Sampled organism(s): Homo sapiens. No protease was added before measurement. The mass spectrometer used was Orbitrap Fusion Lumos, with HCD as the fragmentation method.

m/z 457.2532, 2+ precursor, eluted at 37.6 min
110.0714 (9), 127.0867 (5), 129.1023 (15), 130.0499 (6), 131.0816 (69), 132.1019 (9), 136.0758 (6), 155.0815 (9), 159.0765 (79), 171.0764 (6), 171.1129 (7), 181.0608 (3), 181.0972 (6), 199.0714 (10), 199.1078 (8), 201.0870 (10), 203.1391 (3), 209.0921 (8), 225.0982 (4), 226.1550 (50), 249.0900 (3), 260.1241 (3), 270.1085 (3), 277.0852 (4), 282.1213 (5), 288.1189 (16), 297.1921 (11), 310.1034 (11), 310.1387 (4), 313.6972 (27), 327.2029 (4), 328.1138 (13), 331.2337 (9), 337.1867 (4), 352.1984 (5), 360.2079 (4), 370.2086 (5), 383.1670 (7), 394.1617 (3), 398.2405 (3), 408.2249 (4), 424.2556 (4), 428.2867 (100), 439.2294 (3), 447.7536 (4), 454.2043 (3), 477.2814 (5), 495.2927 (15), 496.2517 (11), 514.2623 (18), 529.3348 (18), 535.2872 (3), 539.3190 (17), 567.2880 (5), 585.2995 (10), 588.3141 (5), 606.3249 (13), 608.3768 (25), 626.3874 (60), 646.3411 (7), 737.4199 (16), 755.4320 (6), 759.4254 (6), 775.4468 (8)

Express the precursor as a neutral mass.
In daltons, 912.492, from (m/z − 1.00728) × 2.

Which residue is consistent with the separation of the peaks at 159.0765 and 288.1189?
A residue mass of 129.0426, that of glutamate (E), matches the observed gap of 129.0424.

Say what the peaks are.
  132.1019 y1 +L
  203.1391 y2 +A
  331.2337 y3 +K
  428.2867 y4 +P
  529.3348 y5 +T
  626.3874 y6 +P
  313.6972 y6^2+
  755.4320 y7 +E
  159.0765 b2 +SA
  288.1189 b3 +E
  608.3768 y6-18
  737.4199 y7-18
  270.1085 b3-18
  131.0816 a2
  260.1241 a3
  171.1129 internal-PT-28
  181.0972 internal-PT-18
  199.1078 internal-PT
  201.0870 internal-AE
  226.1550 internal-PK
  297.1921 internal-PKA
  327.2029 internal-TPK
  398.2405 internal-TPKA
  424.2556 internal-PTPK
  495.2927 internal-PTPKA

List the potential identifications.
#1 SAEPTPKAL - secure

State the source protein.
Proteoglycan 4 (PRG4, Q92954), residues 881 to 889.

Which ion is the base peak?
The peak at m/z 428.2867 is assigned to y4, which represents the last 4 residues (PKAL), charge 1+.